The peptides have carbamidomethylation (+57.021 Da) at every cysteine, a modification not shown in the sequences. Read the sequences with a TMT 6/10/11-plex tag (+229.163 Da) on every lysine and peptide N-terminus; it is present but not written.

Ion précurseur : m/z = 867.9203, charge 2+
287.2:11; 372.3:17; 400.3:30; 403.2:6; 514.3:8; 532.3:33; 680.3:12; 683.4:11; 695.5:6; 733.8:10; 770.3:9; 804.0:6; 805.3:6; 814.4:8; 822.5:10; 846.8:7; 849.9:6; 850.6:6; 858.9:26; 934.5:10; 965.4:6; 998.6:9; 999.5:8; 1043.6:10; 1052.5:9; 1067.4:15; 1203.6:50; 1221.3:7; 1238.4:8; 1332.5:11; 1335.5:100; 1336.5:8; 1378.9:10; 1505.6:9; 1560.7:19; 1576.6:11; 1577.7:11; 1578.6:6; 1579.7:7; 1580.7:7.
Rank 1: GLPWSCSADEVQ[+0.9840]R
ID confidence: almost certain
Modified residues: deamidation on Q12
Formula: C71[13C]4H116N19[15N]O25S
Error: +0.8 ppm
Share of listed intensity explained: 66%
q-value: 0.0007
Taxon: Homo sapiens
Neutral mass: 1733.826 Da
Residues the ladder does not order: S7-D9, V11-Q12
Identified fragments: 287.2 (b1) | 372.3 (a2) | 400.3 (b2) | 403.2 (y3) | 514.3 (y4-H2O) | 532.3 (y4) | 683.4 (b4) | 770.3 (b5) | 805.3 (y7) | 858.9 (precursor-H2O^2+) | 965.4 (y8) | 1052.5 (y9) | 1203.6 (b9) | 1238.4 (y10) | 1332.5 (b10) | 1335.5 (y11) | 1336.5 (y11 isotope) | 1560.7 (b12)

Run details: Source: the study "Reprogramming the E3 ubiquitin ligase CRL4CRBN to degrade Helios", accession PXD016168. The sample was prepared from Homo sapiens. Experimental condition: run type: fraction series; strain: Jurkat; material: cells; health: T-cell acute lymphoblastic leukemia cell line; time: 4 hours; tmt channels: vehicle (DMSO) x3, ALV1 1 µM, ALV2 1 µM; fraction: 2. Proteins were cut into peptides with trypsin. The spectra come from Orbitrap Fusion Lumos, and fragmentation was by CID. MS2 resolution: low (0.5 m/z tolerance).